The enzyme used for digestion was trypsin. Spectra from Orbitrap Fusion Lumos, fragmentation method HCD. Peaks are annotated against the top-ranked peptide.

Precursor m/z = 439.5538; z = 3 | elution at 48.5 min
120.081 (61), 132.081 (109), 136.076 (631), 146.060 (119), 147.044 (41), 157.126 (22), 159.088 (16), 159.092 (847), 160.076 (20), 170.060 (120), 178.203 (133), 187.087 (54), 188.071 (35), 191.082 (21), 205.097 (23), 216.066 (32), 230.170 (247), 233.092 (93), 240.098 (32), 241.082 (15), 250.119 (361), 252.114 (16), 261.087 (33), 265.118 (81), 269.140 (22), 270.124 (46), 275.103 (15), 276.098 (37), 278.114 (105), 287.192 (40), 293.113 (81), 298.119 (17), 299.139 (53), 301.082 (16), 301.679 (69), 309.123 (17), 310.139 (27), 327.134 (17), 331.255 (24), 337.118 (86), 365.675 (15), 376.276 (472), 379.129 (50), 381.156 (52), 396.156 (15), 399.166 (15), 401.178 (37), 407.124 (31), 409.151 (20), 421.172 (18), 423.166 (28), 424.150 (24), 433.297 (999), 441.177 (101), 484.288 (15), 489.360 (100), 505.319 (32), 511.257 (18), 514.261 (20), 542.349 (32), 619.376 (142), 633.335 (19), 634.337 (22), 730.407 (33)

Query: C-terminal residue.
Lysine, i.e. K.

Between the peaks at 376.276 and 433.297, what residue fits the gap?
The interval measures 57.021 and matches glycine (G), residue mass 57.021.

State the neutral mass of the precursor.
The value is 1315.640 Da, the product of (m/z − 1.00728) and 3.

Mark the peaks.
immonium Y 136.076, immonium W 159.092, tag ion 230.170, a2 250.119, b2-NH3 261.087, int(YE-CO) 265.118, int(YE-H2O) 275.103, b2 278.114, int(YE) 293.113, int(YY-CO) 299.139, y3-NH3++ 301.679, int(YY) 327.134, y1 376.276, int(YEQ) 421.172, b3-H2O 423.166, b3-NH3 424.150, y2 433.297, b3 441.177, y3 619.376, y4-NH3 730.407

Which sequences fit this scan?
NYYEQWGK[TMT6plex] (98%)